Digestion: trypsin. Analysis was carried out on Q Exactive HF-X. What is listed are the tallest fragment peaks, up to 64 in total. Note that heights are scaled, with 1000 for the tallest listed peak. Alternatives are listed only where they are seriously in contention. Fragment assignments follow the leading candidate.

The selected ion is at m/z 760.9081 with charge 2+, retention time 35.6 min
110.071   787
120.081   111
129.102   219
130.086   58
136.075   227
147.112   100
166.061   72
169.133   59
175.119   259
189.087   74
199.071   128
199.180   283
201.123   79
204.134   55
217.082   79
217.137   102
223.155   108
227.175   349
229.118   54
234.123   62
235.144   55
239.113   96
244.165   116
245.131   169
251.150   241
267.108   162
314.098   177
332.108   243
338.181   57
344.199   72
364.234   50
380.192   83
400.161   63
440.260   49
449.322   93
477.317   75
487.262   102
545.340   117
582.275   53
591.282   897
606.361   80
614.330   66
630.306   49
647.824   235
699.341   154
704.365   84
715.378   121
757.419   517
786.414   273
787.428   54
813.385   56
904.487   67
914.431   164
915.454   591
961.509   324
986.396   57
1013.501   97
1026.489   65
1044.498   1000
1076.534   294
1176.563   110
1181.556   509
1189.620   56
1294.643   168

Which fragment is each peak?
y1 +R = 175.119; y2 +Y = 338.181; y4 +YI = 614.330; y5 +T = 715.378; y6 +A = 786.414; y7 +E = 915.454; y8 +E = 1044.498; y9 +H = 1181.556; y9++ = 591.282; y10 +L = 1294.643; y10++ = 647.824; y11++ +L = 704.365; b2 +LL = 227.175; b4 +LH = 477.317; b5 +E = 606.361; y8-H2O = 1026.489; y9-H2O++ = 582.275; a2 = 199.180; a4 = 449.322; LH-CO internal = 223.155; HE-CO internal = 239.113; LH internal = 251.150; HE internal = 267.108; LLH internal = 364.234; LHE internal = 380.192; imm H = 110.071; imm Y = 136.075

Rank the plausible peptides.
{"LLLHEEATYIYR": "99%"}

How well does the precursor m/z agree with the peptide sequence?
The calculated value is m/z 760.9090, and the resulting error is -1.2 ppm.

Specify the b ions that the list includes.
b2, b4 and b5.